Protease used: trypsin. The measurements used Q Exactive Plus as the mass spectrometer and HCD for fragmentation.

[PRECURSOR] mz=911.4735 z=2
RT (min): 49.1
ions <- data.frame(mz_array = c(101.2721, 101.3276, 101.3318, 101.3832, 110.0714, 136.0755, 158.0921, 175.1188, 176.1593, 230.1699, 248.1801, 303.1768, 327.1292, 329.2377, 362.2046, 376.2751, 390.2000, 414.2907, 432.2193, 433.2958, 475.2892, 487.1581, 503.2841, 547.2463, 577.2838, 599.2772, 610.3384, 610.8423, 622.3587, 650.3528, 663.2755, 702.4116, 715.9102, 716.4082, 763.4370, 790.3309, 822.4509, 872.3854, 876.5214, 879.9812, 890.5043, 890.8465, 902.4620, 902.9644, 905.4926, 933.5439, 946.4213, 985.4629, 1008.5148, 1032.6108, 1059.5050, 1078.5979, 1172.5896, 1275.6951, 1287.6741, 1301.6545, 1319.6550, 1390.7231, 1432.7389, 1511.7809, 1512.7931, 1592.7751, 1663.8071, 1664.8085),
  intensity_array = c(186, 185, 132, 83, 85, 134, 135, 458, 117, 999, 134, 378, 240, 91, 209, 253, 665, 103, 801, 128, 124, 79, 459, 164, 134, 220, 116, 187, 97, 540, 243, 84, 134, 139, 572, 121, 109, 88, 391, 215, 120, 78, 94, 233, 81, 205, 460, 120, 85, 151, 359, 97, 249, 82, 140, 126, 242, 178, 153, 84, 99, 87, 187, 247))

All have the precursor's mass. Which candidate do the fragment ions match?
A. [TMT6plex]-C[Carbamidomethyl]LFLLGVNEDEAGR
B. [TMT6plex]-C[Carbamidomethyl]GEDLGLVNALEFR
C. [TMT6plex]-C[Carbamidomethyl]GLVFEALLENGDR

Select A ([TMT6plex]-C[Carbamidomethyl]LFLLGVNEDEAGR). Matched b and y ion counts: 19 for A, 3 for B and 3 for C.

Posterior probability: 99%
Labelled peaks: [(175.1188, "y1"), (303.1768, "y3"), (432.2193, "y4"), (547.2463, "y5"), (790.3309, "y7"), (946.4213, "y9"), (1059.5050, "y10"), (1172.5896, "y11"), (1319.6550, "y12"), (1432.7389, "y13"), (390.2000, "b1"), (503.2841, "b2"), (650.3528, "b3"), (763.4370, "b4"), (876.5214, "b5"), (933.5439, "b6"), (1032.6108, "b7"), (1275.6951, "b9"), (1390.7231, "b10"), (158.0921, "y1-NH3"), (1301.6545, "y12-H2O"), (362.2046, "a1"), (475.2892, "a2"), (622.3587, "a3"), (902.4620, "precursor-H2O^2+"), (902.9644, "precursor-NH3^2+"), (230.1699, "intact tag")]